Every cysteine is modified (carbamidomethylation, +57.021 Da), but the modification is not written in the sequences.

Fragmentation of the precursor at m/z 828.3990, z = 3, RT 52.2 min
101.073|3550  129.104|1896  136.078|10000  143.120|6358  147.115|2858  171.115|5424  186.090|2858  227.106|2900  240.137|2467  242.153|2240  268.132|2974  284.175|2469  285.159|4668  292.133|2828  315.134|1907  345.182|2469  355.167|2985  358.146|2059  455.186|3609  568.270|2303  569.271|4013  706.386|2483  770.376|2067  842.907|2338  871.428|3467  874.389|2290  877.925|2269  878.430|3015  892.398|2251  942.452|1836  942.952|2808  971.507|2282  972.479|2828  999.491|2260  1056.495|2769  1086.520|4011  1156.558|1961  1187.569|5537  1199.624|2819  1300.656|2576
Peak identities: 147.115 y1 | 284.175 y2 | 770.376 y6 | 871.428 y7 | 972.479 y8 | 1086.520 y9 | 1187.569 y10 | 1300.656 y11 | 877.925 y14 2+ | 1056.495 y17 2+ | 186.090 b2 | 285.159 b3 | 892.398 b8 | 129.104 y1-H2O | 268.132 b3-NH3 | 355.167 b4-NH3 | 874.389 b8-H2O | 101.073 a1 | 227.106 internal-PE | 242.153 internal-QL | 292.133 internal-YQ | 358.146 internal-PEM | 136.078 imm Y | 878.430 y14 2+ isotope
Ranked matches:
1. QGVSPEMYYQLTNTTEEDLHK (high)
PTMs: none
Elemental formula: C107H163N27O39S
Mass error: +17.3 ppm
From protein: Trigger factor (tig, A0AAW9JRS1)
Residues: 327-347
Precursor neutral mass: 2482.175 Da

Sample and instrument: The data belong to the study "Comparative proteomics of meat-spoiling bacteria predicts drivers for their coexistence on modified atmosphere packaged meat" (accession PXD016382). Sample details: material: bacterial cells; medium: meat simulation medium; time: exponential growth phase. Digestion was done with trypsin. The peptide ions were fragmented by HCD; the mass spectrometer was Q Exactive HF-X.